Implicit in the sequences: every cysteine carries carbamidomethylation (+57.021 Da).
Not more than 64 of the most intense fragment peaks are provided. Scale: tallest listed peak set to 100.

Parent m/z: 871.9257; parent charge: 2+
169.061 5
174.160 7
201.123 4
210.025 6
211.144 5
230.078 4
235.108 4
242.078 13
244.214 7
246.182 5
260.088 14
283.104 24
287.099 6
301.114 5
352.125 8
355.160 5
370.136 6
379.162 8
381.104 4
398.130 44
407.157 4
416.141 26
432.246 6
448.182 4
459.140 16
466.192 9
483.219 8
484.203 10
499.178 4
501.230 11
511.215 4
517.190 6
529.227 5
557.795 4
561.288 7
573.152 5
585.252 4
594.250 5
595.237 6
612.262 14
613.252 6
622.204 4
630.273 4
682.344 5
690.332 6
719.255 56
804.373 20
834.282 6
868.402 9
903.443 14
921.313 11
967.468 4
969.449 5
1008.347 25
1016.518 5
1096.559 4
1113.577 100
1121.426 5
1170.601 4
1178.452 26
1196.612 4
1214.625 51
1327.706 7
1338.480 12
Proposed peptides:
- EGNDITPLVNEEGEVK 99%
Precursor error: -0.1 ppm
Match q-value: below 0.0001
Species: Entamoeba histolytica
Observed mass: 1741.837 Da
Identified fragments:
246.182 → y2
432.246 → y4
561.288 → y5
690.332 → y6
804.373 → y7
903.443 → y8
1016.518 → y9
1113.577 → y10
1214.625 → y11
1327.706 → y12
301.114 → b3
416.141 → b4
529.227 → b5
630.273 → b6
1096.559 → y10-NH3
1196.612 → y11-H2O
169.061 → b2-H2O
283.104 → b3-H2O
398.130 → b4-H2O
511.215 → b5-H2O
612.262 → b6-H2O
613.252 → b6-NH3
501.230 → a5
211.144 → internal-PL
230.078 → internal-ND
287.099 → internal-GND
682.344 → internal-PLVNEE

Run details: The sample material stems from Entamoeba histolytica HM-1:IMSS. The digesting enzyme was trypsin. Analysis was carried out on Orbitrap Fusion Lumos.